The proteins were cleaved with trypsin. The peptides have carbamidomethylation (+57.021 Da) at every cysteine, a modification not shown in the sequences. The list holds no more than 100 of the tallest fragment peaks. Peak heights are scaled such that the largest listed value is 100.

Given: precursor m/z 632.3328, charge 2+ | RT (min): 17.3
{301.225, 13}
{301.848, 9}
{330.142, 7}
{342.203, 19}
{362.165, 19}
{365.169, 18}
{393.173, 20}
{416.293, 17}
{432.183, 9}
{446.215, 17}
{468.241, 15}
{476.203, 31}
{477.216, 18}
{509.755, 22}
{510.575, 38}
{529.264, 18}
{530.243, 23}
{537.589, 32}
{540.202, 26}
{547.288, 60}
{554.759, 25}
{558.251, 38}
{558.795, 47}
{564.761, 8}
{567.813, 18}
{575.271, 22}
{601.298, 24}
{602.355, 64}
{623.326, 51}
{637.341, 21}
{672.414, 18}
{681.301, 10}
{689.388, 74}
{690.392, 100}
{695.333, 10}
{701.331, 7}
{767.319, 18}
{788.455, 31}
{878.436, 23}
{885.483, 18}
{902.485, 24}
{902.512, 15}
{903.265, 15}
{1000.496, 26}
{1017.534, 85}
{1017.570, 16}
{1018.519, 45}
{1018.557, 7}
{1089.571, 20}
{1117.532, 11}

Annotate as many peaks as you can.
m/z 362.165: b3+
m/z 416.293: y3+
m/z 476.203: b4+
m/z 558.251: b5-NH3+
m/z 558.795: y10++
m/z 575.271: b5+
m/z 602.355: y5+
m/z 623.326: precursor-H2O++
m/z 689.388: y6+
m/z 701.331: b7-H2O+
m/z 788.455: y7+
m/z 885.483: y8-NH3+
m/z 902.512: y8+
m/z 1000.496: y9-NH3+
m/z 1017.534: y9+
m/z 1089.571: b10+

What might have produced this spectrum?
FVDNVSGEIKR
ID confidence: 99%